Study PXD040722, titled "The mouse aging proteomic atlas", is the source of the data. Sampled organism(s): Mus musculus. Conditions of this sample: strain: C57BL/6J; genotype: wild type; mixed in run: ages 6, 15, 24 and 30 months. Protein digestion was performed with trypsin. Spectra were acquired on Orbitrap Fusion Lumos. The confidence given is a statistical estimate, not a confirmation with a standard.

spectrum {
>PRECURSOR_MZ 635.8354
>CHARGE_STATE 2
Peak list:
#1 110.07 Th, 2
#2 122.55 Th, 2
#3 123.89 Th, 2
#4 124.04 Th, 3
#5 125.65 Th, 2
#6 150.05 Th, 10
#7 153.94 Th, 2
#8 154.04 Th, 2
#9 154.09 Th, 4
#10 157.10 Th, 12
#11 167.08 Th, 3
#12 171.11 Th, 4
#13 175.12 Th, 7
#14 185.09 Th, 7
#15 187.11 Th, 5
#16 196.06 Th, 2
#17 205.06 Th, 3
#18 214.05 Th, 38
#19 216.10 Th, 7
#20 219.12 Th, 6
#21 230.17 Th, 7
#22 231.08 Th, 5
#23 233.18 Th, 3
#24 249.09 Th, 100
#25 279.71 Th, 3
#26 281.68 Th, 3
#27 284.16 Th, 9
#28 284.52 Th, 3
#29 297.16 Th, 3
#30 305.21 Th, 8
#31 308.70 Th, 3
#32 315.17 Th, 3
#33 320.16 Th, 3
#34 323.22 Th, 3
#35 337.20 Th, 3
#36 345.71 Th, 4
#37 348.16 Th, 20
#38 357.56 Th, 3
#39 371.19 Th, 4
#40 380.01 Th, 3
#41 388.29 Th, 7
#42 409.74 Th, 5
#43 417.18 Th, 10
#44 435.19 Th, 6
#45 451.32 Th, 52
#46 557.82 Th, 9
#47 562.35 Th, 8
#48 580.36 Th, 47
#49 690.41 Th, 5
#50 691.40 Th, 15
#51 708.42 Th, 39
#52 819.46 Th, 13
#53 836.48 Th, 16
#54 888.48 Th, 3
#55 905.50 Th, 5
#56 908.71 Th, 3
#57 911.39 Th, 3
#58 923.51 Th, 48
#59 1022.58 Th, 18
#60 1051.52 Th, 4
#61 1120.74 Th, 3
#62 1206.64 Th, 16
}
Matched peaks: b2-CH4SO 185.09, internal-VS 187.11, internal-SQ 216.10, b2-H2O 231.08, b2 249.09, b3-CH4SO 284.16, internal-VSQ-H2O 297.16, intact tag 305.21, internal-VSQ 315.17, a3 320.16, b3 348.16, b4-CH4SO 371.19, y4-H2O 2+ 409.74, b4-H2O 417.18, b4 435.19, y1 451.32, y2-H2O 562.35, y2 580.36, y3-H2O 690.41, y3-NH3 691.40, y3 708.42, y4-NH3 819.46, y4 836.48, y5-H2O 905.50, y5 923.51, y6 1022.58
Likeliest peptide: TM[Oxidation]VSQQEK[TMTpro] (0.99)
Modified residues: oxidation on M2 and a TMTpro tag on K8
Molecular formula: C46[13C]7H92N12[15N]2O19S
Theoretical neutral mass: 1269.6559 Da
Precursor error: +0.2 ppm
Matched intensity: 71%
Cleavages seen: 6 of 7
From protein: ATP-binding cassette sub-family D member 3 (Abcd3, P55096)
Protein positions: 409-416
Species: Mus musculus
Measured neutral mass: 1269.656 Da